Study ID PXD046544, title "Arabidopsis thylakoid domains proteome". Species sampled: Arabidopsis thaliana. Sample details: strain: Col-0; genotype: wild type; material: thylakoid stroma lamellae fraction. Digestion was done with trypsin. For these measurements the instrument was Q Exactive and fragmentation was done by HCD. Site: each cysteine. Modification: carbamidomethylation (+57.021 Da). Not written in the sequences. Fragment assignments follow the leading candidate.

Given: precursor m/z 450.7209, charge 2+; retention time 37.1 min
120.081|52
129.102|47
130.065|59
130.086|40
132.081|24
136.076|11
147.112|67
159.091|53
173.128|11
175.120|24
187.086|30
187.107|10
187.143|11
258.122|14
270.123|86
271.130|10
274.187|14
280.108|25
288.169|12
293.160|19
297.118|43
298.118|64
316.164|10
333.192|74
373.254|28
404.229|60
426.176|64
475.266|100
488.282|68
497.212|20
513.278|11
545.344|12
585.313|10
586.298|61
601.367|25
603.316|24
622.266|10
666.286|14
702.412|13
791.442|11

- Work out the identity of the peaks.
  129.10,y1-H2O
130.09,y1-NH3
147.11,y1
159.09,immonium W
258.12,AW internal
270.12,a2
280.11,b2-H2O
298.12,b2
316.16,y2-NH3
333.19,y2
404.23,y3
426.18,b3
475.27,y4
497.21,b4
586.30,y5-NH3

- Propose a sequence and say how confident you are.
  - [-17.0265]-QWQAAWK [0.99]